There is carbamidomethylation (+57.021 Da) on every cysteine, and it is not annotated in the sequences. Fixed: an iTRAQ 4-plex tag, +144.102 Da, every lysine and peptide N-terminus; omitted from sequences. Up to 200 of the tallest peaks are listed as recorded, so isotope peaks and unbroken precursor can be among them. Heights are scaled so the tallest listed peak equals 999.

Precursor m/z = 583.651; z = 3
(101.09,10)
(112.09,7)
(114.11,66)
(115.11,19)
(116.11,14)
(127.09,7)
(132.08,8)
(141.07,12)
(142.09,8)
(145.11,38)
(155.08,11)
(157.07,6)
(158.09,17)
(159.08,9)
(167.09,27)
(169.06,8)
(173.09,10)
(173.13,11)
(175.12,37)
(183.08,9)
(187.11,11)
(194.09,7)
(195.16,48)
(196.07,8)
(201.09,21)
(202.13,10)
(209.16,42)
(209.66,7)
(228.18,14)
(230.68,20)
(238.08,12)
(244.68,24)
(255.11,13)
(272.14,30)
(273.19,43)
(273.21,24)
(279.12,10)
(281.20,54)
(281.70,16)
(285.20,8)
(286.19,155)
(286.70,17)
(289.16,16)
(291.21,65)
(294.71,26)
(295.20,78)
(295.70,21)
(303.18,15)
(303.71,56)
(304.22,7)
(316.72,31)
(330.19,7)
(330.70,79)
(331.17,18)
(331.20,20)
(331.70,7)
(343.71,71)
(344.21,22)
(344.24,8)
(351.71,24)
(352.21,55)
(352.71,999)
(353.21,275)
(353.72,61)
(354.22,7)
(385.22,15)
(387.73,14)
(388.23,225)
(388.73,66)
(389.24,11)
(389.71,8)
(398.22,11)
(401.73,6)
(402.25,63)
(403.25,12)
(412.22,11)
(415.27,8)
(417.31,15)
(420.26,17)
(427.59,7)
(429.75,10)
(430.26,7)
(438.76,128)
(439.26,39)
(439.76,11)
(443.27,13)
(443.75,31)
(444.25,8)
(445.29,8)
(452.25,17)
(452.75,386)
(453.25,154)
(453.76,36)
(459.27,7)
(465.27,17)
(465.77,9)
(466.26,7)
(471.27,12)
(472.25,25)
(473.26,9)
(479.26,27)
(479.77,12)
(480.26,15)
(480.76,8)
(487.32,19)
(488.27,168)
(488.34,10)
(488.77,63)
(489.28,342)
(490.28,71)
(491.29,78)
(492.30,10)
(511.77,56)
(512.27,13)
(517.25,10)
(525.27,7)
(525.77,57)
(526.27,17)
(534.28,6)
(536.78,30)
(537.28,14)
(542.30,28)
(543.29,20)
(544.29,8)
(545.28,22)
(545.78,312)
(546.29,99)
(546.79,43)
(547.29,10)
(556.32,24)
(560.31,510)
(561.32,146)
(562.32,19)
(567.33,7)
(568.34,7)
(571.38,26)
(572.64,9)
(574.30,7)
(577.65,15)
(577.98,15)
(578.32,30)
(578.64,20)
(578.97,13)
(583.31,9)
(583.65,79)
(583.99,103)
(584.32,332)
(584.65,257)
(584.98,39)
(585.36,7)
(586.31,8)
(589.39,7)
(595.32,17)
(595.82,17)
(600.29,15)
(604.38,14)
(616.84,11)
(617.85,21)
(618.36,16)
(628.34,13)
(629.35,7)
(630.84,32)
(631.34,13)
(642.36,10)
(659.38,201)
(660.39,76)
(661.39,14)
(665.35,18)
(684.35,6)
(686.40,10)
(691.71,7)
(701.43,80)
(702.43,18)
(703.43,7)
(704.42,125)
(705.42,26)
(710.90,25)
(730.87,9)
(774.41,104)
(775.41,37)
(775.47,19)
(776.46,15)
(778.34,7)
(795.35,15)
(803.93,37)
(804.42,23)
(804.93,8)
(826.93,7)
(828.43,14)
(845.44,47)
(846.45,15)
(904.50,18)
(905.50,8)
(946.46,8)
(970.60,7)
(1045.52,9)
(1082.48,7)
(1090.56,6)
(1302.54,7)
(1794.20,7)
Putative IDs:
1) KATDAEADVASLNR, secure, 99%
Mods: only the fixed ones; Chemical formula: C67[13C]6H125N21[15N]2O26; Calculated mass: 1747.9308 Da; Intensity explained: 70%; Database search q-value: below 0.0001; Order not shown by the fragments: none
Peak identities: y(1) (175.12), y(2) (289.16), y(3) (402.25), y(4) (489.28), y(5) (560.31), y(6) (659.38), y(7) (774.41), y(8) (845.44), y(10) (1045.52), b(1) (417.31), b(1)++ (209.16), b(2) (488.34), b(2)++ (244.68), b(3) (589.39), b(3)++ (295.20), b(4) (704.42), b(4)++ (352.71), b(5)++ (388.23), b(6) (904.50), b(6)++ (452.75), b(7)++ (488.27), b(8) (1090.56), b(8)++ (545.78), b(9)++ (595.32), b(10)++ (630.84), y(1)-NH3 (158.09), y(2)-NH3 (272.14), y(3)-NH3 (385.22), y(4)-H2O (471.27), y(4)-NH3 (472.25), y(5)-H2O (542.30), y(5)-NH3 (543.29), y(6)-NH3 (642.36), y(8)-NH3 (828.43), b(3)-H2O (571.38), b(3)-H2O++ (286.19), b(4)-H2O (686.40), b(4)-H2O++ (343.71), b(6)-H2O++ (443.75), b(7)-H2O++ (479.26), b(8)-H2O++ (536.78), b(9)-H2O++ (586.31), b(11)-H2O++ (665.35), precursor-H2O+++ (577.65), precursor+++ (583.65), internal AS-H2O (141.07), internal AT-H2O (155.08), internal AS (159.08), internal AT (173.09), internal AE-H2O (183.08), internal AE (201.09), imm(R-NH3) (112.09), intact tag (145.11), tag reporter (114.11), tag reporter (115.11), tag reporter (116.11), b(1)++ iso1 (209.66), b(3)-H2O++ iso1 (286.70), b(3)++ iso1 (295.70), b(4)-H2O++ iso1 (344.21), b(4)++ iso1 (353.21), b(4)++ iso2 (353.72), b(4)++ iso3 (354.22), b(5)++ iso1 (388.73), b(5)++ iso2 (389.24), y(3) iso1 (403.25), b(6)-H2O++ iso1 (444.25), b(6)++ iso1 (453.25), b(6)++ iso2 (453.76), b(7)-H2O++ iso1 (479.77), b(7)++ iso1 (488.77), y(4) iso1 (490.28), b(8)-H2O++ iso1 (537.28), y(5)-NH3 iso1 (544.29), b(8)++ iso1 (546.29), b(8)++ iso2 (546.79), b(8)++ iso3 (547.29), y(5) iso1 (561.32), y(5) iso2 (562.32), precursor-H2O+++ iso1 (577.98), precursor-H2O+++ iso2 (578.32), precursor+++ iso1 (583.99), b(9)++ iso1 (595.82), b(10)++ iso1 (631.34), y(6) iso1 (660.39), y(6) iso2 (661.39), b(4) iso1 (705.42), y(7) iso1 (775.41), y(8) iso1 (846.45), b(6) iso1 (905.50)

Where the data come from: The material is from Homo sapiens. Sample conditions: material: brain vessel tissue; groups in itraq mix: control and three intracranial aneurysm subgroups (pooled). The sample was digested using trypsin. MS/MS on LTQ Orbitrap, fragmentation by HCD.